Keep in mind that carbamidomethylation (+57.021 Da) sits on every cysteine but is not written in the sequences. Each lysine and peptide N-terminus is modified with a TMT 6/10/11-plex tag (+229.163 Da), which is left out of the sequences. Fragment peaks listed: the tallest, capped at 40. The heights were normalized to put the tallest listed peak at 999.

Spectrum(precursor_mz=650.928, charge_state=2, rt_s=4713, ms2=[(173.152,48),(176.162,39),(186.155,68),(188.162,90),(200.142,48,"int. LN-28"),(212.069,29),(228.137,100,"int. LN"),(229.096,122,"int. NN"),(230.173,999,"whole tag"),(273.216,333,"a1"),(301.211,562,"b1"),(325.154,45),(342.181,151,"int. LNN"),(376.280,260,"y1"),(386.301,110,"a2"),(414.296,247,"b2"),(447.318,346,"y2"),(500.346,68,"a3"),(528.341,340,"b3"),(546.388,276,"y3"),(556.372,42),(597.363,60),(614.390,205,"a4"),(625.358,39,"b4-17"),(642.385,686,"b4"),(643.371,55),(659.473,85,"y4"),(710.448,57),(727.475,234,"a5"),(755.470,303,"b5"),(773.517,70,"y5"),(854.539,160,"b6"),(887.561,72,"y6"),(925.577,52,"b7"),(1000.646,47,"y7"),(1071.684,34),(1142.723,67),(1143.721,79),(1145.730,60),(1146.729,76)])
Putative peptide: ALNNIVAK
Confidence in the match: 0.99
Next best: none in contention
Modified residues: only the fixed ones; Explained intensity: 87%; Bond coverage: 7 of 7; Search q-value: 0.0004; Source protein: DNA-directed RNA polymerase subunit beta' (rpoC, Q250N9); Residues: 581-588

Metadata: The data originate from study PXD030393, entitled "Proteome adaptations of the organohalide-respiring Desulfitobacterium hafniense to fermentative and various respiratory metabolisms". The sample was sourced from Desulfitobacterium hafniense DCB-2. Conditions of this sample: strain: DCB-2; material: cells; extract: OFF-Gel peptide fraction; fraction: 12. Cleaved with trypsin. Tandem mass spectra were obtained on Orbitrap Fusion Lumos by means of HCD fragmentation.